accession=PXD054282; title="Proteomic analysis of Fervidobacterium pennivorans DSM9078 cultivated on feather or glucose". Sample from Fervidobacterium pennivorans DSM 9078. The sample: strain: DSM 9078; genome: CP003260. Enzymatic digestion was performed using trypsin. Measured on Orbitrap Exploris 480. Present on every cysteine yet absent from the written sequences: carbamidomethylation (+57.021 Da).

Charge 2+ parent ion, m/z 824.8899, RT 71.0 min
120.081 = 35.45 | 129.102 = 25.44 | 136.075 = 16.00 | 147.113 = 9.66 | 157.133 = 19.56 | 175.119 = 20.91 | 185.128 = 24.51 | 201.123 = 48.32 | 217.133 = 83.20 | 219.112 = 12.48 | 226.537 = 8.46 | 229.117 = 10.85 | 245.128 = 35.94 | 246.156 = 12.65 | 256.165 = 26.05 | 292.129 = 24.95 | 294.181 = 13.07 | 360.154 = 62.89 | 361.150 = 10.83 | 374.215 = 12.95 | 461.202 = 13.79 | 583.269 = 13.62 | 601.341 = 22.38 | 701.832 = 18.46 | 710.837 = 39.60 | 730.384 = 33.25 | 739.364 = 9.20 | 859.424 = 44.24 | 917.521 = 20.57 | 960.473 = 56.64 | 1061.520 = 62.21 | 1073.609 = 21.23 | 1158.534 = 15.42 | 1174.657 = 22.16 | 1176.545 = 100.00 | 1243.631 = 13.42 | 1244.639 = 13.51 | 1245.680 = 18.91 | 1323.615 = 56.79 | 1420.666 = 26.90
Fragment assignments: y1 at 175.119; y2 at 246.156; y3 at 374.215; y5 at 601.341; y6 at 730.384; y7 at 859.424; y8 at 960.473; y9 at 1061.520; y10 at 1176.545; y11 at 1323.615; y12 at 1420.666; y12++ at 710.837; b2 at 229.117; y10-H2O at 1158.534; y12-H2O++ at 701.832; a2 at 201.123; int PF-CO at 217.133; int PF at 245.128; int PFD at 360.154; int PFDT at 461.202; immonium F at 120.081
Potential peptides:
  DLPFDTTEENLQAR: 90%
Modifications: none
Precursor mass error: -5.3 ppm
Matched intensity: 72%
Cleavages seen: 11 of 13
Protein match: Glutamine-dependent NAD(+) synthetase (nadE, H9UAS8)
Protein's organism: Fervidobacterium pennivorans
Measured neutral mass: 1647.765 Da
Stretches of unproven order: D1-L2, N10-L11